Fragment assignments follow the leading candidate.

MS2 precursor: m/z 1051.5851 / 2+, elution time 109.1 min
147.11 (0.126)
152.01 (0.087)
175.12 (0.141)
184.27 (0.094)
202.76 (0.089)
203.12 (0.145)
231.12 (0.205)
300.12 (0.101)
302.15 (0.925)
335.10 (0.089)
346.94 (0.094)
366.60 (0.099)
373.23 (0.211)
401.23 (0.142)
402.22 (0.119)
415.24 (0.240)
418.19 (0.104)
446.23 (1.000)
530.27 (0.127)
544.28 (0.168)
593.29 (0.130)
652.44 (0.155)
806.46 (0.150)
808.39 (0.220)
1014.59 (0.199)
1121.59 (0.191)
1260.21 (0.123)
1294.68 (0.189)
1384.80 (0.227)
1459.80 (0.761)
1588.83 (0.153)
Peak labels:
y1: 147.11
y4: 446.23
y5: 593.29
y7: 808.39
y10: 1121.59
y13: 1459.80
b2: 231.12
b3: 302.15
b4: 401.23
a2: 203.12
a4: 373.23
internal PSD: 300.12
internal MAVL: 415.24
internal PLKVTI: 652.44
Hits: {"VMAVLEPLKVTITNFPSDK": "very strong"}
Monoisotopic mass: 2101.1493 Da
Mass error: +3.0 ppm
Explained intensity: 67%
Cleavages seen: 9 of 18
Organism: Nematostella vectensis
Order not fixed by the main ion series: V1-M2, L5-E6, P7-K9, V10-I12, T13-N14, P16-D18

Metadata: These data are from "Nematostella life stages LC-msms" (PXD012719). Sampled organism(s): Nematostella vectensis. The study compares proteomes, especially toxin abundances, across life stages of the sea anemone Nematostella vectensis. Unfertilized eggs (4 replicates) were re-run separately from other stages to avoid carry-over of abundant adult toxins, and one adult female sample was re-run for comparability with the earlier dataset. The proteins had been digested by trypsin. Acquired on Q Exactive with HCD.